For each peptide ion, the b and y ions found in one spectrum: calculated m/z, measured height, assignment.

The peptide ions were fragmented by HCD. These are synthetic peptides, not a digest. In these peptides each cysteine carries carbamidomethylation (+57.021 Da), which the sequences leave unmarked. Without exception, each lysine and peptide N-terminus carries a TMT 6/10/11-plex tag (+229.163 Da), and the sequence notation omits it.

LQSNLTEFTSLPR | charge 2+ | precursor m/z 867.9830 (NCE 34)
(1463.794 4) = b11
(1392.712 21) = y12
(1350.710 6) = b10
(1264.653 22) = y11
(1263.678 4) = b9
(1177.621 10) = y10
(1162.631 9) = b8
(1063.578 8) = y9
(1015.562 45) = b7
(950.494 17) = y8
(886.520 23) = b6
(849.446 13) = y7
(785.472 36) = b5
(720.404 43) = y6
(672.388 41) = b4
(573.336 11) = y5
(558.345 22) = b3
(472.288 16) = y4
(471.313 62) = b2
(385.256 13) = y3
(343.254 100) = b1
(272.172 55) = y2
(175.119 18) = y1

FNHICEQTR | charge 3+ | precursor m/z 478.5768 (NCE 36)
(943.441 2) = y7
(806.383 25) = y6
(741.424 3) = b4
(693.298 100) = y5
(630.306 2) = b8(2+)
(628.340 48) = b3
(533.268 20) = y4
(515.753 2) = b6(2+)
(491.282 95) = b2
(472.224 1) = y7(2+)
(451.231 4) = b5(2+)
(404.225 11) = y3
(377.239 17) = b1
(371.216 3) = b4(2+)
(314.674 25) = b3(2+)
(276.167 5) = y2
(175.119 30) = y1

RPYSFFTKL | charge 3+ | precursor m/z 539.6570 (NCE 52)
(1128.604 2) = b7
(880.488 2) = b5
(737.476 3) = y4
(733.419 3) = b4
(646.387 1) = b3
(590.407 12) = y3
(489.360 16) = y2
(483.324 2) = b2
(440.748 4) = b5(2+)
(386.271 24) = b1
(369.242 100) = y4(2+)
(367.213 7) = b4(2+)
(323.697 4) = b3(2+)
(242.166 1) = b2(2+)
(193.639 4) = b1(2+)
(132.102 3) = y1

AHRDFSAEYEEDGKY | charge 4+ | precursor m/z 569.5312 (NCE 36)
(1143.574 3) = b8
(868.889 1) = b13(2+)
(840.430 7) = y5
(783.862 1) = y11(2+)
(782.865 5) = b11(2+)
(718.344 32) = b10(2+)
(711.387 19) = y4
(698.681 13) = b14(3+)
(653.823 37) = b9(2+)
(596.361 26) = y3
(572.291 100) = b8(2+)
(539.339 10) = y2
(507.770 15) = b7(2+)
(472.251 5) = b6(2+)
(428.735 2) = b5(2+)
(381.863 1) = b8(3+)
(355.201 6) = b4(2+)
(301.207 1) = b1
(182.081 18) = y1

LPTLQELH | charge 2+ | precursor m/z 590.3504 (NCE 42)
(1024.624 3) = b7
(911.540 17) = b6
(782.497 19) = b5
(654.439 24) = b4
(541.355 30) = b3
(440.307 2) = b2
(398.203 3) = y3
(343.254 44) = b1
(269.161 12) = y2
(156.077 100) = y1

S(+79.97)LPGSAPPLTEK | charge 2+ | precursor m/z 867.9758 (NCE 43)
(1225.699 7) = y10
(1071.625 4) = y8
(984.593 8) = y7
(913.556 87) = y6
(816.503 58) = y5
(719.450 17) = y4
(606.366 61) = y3
(505.318 43) = y2
(457.281 16) = y6(2+)
(397.169 65) = b1
(376.276 100) = y1

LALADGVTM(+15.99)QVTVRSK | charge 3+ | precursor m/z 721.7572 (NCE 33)
(911.009 25) = y15(2+)
(869.529 25) = b7
(818.948 25) = y13(2+)
(770.461 25) = b6
(725.916 75) = y11(2+)
(713.440 100) = b5
(598.413 25) = b4
(527.375 50) = b3
(463.308 25) = y2
(414.291 75) = b2
(376.276 25) = y1
(343.254 75) = b1